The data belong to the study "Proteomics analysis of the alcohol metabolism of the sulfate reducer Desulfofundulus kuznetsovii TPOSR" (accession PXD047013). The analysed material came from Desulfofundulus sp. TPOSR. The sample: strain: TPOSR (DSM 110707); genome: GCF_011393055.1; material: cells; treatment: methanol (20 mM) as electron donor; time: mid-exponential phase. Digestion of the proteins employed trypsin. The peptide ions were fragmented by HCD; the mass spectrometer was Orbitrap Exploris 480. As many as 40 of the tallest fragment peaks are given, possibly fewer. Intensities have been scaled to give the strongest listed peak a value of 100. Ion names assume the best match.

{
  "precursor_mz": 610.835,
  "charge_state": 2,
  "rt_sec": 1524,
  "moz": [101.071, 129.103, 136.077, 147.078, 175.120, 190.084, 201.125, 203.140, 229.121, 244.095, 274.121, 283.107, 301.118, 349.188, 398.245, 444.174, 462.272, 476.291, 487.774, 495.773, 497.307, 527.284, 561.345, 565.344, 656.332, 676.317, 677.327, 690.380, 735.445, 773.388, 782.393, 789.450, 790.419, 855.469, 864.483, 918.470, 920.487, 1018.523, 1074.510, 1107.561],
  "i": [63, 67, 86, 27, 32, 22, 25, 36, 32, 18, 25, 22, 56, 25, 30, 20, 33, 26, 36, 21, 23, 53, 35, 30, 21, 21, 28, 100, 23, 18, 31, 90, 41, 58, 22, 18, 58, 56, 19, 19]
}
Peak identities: 203.14 -> y2 +IA | 565.34 -> y5 +KAY | 735.45 -> y7 +AV | 864.48 -> y8 +E | 1107.56 -> y10 +DQ | 229.12 -> b2 +ID | 656.33 -> b6 | 855.47 -> b8 +KA | 1018.52 -> b9 +Y | 487.77 -> y9-18(2+) | 201.13 -> a2 | 444.17 -> internal DQEA | 462.27 -> internal VKAY | 476.29 -> internal KAYI | 101.07 -> imm Q | 136.08 -> imm Y
Peptide call: IDQEAVKAYIA
Confidence in the match: very strong
Modifications: none | Elemental formula: C55H89N13O18 | Explained intensity: 40% | Termini: one end was not made by the enzyme | Residues whose order the peaks leave open: A5-V6, K7-A8, I10-A11